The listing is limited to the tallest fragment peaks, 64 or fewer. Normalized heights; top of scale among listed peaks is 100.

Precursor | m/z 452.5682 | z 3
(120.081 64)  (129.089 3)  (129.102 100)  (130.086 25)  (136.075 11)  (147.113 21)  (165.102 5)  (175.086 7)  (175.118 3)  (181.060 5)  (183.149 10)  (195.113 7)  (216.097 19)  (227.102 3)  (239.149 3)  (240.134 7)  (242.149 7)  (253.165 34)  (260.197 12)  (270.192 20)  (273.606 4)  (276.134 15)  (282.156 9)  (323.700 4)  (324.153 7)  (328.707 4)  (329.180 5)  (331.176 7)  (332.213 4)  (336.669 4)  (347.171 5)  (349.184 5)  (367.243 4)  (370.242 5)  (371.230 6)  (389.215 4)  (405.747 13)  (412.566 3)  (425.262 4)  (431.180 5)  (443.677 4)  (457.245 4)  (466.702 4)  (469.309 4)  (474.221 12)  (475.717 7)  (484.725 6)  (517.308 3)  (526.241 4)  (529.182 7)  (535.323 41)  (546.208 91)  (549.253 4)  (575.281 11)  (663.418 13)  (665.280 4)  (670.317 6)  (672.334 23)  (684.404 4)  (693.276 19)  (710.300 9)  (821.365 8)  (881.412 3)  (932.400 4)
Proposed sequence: C(cam)RNDFKFQLK - 99%
Molecular formula: C60H94N18O16S; Calculated mass: 1354.6816 Da; Backbone bonds with an ion: 7 of 9; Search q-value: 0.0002; Measured neutral mass: 1354.683 Da; Order not fixed by the main ion series: C1-N3
Labelled peaks:
ion	m/z
y1-H2O	129.102
b4	546.208
imm(F)	120.081
y4	535.323
y1-NH3	130.086
y1	147.113
b5	693.276
b3^2	216.097
internal FQ	276.134
y6^2	405.747
y5	663.418
y2	260.197
b6	821.365
b7-H2O^2	475.717
internal QL	242.149
b4-NH3	529.182
b7^2	484.725
y3-NH3	371.230
b3	431.180
y3-H2O	370.242
internal FQL	389.215
y5-NH3^2	323.700
y5^2	332.213
b4^2	273.606
a5	665.280

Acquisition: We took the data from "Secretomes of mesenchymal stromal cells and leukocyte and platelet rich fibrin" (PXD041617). The specimen is from Homo sapiens. Conditions of this sample: material: L-PRF conditioned medium; extract: conditioned medium, 3 kDa ultrafiltration. For digestion, trypsin was used. Tandem mass spectra were obtained on LTQ Orbitrap Elite by means of HCD fragmentation.